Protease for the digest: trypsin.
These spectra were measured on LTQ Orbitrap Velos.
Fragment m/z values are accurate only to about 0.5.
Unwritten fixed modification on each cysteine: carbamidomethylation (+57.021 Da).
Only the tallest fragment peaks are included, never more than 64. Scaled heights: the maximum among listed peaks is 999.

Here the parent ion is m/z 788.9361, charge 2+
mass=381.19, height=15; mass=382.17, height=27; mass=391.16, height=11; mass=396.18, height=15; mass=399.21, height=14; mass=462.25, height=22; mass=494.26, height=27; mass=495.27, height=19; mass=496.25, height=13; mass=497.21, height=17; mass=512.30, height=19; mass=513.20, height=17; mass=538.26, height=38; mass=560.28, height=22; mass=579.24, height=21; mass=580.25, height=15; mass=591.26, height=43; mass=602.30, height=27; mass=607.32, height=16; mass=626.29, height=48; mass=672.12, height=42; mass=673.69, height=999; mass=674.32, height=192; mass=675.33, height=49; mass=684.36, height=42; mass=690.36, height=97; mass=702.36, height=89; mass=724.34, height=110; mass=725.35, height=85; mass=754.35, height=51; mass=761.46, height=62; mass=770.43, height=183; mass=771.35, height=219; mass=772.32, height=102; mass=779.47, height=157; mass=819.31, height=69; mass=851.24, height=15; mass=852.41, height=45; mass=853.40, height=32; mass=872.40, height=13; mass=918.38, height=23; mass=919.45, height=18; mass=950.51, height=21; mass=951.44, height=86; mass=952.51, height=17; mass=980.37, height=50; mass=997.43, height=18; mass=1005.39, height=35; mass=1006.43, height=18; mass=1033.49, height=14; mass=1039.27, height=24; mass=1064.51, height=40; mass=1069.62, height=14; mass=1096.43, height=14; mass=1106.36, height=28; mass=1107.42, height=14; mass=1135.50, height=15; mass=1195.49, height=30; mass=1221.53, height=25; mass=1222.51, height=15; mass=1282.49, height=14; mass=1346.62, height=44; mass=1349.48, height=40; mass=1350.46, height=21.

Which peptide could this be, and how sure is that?
VMPNAIVQSVGVSSGK[Label:2H(4)]
Posterior probability: 98%

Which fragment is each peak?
{"y4+": 382.17, "y6+": 538.26, "b6+": 626.29, "y14++": 673.69, "y8+": 724.34, "b7+": 725.35, "y9+": 852.41, "b8+": 853.40, "y10+": 951.44, "y10+ 13C": 952.51, "y11+": 1064.51, "b12+": 1195.49, "y14+": 1346.62}

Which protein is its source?
Apoptosis-inducing factor 1, mitochondrial (AIFM1, O95831), residues 363 to 378.

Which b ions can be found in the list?
b6, b7, b8 and b12.